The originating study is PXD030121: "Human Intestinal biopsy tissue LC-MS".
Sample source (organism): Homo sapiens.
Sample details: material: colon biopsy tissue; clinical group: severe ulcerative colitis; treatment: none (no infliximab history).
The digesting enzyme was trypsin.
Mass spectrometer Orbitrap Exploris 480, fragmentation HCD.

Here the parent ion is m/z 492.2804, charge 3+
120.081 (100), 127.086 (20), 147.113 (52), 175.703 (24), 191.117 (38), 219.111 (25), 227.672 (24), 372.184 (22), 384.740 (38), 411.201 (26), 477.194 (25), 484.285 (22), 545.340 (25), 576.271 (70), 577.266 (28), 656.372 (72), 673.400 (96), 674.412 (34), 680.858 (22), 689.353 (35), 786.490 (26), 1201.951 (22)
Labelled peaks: 147.113 -> y_1; 545.340 -> y_4; 673.400 -> y_5; 786.490 -> y_6; 219.111 -> b_2; 576.271 -> b_5; 689.353 -> b_6; 656.372 -> y_5-NH3; 191.117 -> a_2; 120.081 -> F immonium
Likeliest peptide: FAVEEIIQK(carb)QVK (prob. 90%)
Modifications: carbamylation on K9
Elemental formula: C67H111N17O20
Explained intensity: 63%
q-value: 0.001
Protein: Latexin (LXN, Q9BS40)
Residues: 56-67
Order not shown by the fragments: F1-A2, V3-E5, K9-V11